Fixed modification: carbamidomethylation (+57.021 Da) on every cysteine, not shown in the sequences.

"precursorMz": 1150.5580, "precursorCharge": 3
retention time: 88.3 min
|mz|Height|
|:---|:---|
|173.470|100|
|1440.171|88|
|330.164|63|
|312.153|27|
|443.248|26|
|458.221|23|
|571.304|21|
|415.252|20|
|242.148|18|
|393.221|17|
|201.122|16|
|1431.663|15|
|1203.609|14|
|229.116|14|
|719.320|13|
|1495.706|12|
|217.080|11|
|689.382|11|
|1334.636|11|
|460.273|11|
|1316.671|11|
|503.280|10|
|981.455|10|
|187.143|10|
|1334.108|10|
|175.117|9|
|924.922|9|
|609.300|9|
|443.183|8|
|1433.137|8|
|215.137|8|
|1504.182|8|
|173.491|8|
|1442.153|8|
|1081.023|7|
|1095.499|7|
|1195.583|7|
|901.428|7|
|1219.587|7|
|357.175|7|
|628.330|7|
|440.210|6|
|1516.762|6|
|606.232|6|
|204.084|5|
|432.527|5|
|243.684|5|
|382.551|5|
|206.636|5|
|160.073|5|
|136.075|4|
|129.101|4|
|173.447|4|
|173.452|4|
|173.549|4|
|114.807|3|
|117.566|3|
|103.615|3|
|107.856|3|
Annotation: {"175.117": "y1", "393.221": "y3", "609.300": "y5", "981.455": "y9", "1195.583": "y11", "1081.023": "y20^2+", "1440.171": "y26^2+", "215.137": "b2", "330.164": "b3", "443.248": "b4", "571.304": "b5", "1431.663": "y26-NH3^2+", "1495.706": "y27-NH3^2+", "312.153": "b3-H2O", "1334.636": "b24-NH3^2+", "187.143": "a2", "415.252": "a4", "201.122": "VT internal", "217.080": "TD internal", "229.116": "DL internal", "242.148": "LQ internal", "357.175": "DLQ internal", "458.221": "TDLQ internal", "606.232": "PDTEY internal", "719.320": "PDTEYL internal", "136.075": "imm Y"}
Leading candidate: LTDLQPDTEYLVTLHSEQGNTLSEGVTDAFR - 90%
Calculated mass: 3448.6634 Da
Share of listed intensity explained: 60%
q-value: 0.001
Neutral mass: 3448.652 Da
Residues the ladder does not order: L1-T2, P6-L11, V12-N20, T21-L22, S23-V26, T27-D28, A29-F30

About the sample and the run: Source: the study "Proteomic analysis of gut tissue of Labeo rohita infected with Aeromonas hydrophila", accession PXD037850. The sample originates from Labeo rohita. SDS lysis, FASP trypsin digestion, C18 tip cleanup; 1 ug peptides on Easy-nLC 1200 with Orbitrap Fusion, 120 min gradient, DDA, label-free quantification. Sample details: material: intestine tissue; treatment: vehicle (PBS injection); time: 48 hours post infection. Proteolysis: trypsin. For these measurements the instrument was Orbitrap Fusion and fragmentation was done by HCD.